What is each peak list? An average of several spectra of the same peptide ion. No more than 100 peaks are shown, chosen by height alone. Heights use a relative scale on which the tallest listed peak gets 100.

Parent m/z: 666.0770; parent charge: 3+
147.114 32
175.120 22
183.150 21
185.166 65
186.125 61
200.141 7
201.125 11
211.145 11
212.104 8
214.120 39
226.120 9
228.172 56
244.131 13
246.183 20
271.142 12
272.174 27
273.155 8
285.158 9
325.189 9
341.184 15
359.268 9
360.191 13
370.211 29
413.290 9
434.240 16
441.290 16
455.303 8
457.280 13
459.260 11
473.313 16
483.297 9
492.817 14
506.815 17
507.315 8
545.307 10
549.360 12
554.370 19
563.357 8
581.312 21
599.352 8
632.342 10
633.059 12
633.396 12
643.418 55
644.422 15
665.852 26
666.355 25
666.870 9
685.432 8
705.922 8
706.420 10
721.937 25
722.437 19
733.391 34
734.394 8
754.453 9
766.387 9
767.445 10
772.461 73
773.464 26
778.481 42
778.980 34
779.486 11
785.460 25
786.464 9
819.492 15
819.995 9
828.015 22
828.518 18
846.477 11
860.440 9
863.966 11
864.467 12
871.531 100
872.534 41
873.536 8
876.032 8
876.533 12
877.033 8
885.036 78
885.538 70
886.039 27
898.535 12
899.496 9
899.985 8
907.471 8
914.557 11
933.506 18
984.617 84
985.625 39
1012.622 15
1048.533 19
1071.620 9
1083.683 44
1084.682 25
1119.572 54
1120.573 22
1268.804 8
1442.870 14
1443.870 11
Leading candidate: VKNVLSSGKVIVEGINLVK (0.99)
Calculated mass: 1995.2092 Da
Matched intensity: 68%
Bond coverage: 17 of 18
From protein: Large ribosomal subunit protein uL24 (rplX, P60624)
Species: Escherichia coli
Order not shown by the fragments: none
Assigned peaks:
| m/z | ion |
|---|---|
| 871.531 | y(8) |
| 984.617 | y(9) |
| 885.036 | y(17)^2 |
| 772.461 | y(7) |
| 885.538 | y(17)^2 iso1 |
| 186.125 | GK internal |
| 228.172 | b(2) |
| 643.418 | y(6) |
| 1083.683 | y(10) |
| 778.481 | y(15)^2 |
| 872.534 | y(8) iso1 |
| 985.625 | y(9) iso1 |
| 214.120 | NV internal |
| 778.980 | y(15)^2 iso1 |
| 147.114 | y(1) |
| 886.039 | y(17)^2 iso2 |
| 773.464 | y(7) iso1 |
| 721.937 | y(14)^2 |
| 1084.682 | y(10) iso1 |
| 785.460 | b(8) |
| 828.015 | y(16)^2 |
| 246.183 | y(2) |
| 722.437 | y(14)^2 iso1 |
| 554.370 | b(5) |
| 828.518 | y(16)^2 iso1 |
| 506.815 | b(10)^2 |
| 473.313 | y(4) |
| 644.422 | y(6) iso1 |
| 819.492 | b(16)^2 |
| 1012.622 | b(10) |
| 1442.870 | y(14) |
| 492.817 | y(9)^2 |
| 360.191 | SSGK internal |
| 457.280 | b(9)^2 |
| 633.396 | y(18)^3 iso1 |
| 876.533 | b(17)^2 iso1 |
| 633.059 | y(18)^3 |
| 779.486 | y(15)^2 iso2 |
| 201.125 | LS internal |
| 211.145 | b(2)-NH3 |
| 1443.870 | y(14) iso1 |
| 706.420 | b(14)^2 iso1 |
| 767.445 | b(8)-H2O |
| 754.453 | y(7)-H2O |
| 786.464 | b(8) iso1 |
| 325.189 | b(3)-NH3 |
| 819.995 | b(16)^2 iso1 |
| 359.268 | y(3) |
| 285.158 | GIN internal |
| 705.922 | b(14)^2 |
| 455.303 | y(4)-H2O |
| 563.357 | b(11)^2 |
| 507.315 | b(10)^2 iso1 |
| 273.155 | SGK internal |
| 877.033 | b(17)^2 iso2 |
| 1268.804 | y(12) |
| 873.536 | y(8) iso2 |
| 876.032 | b(17)^2 |

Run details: Origin (species): Escherichia coli. Precursors were fragmented using HCD.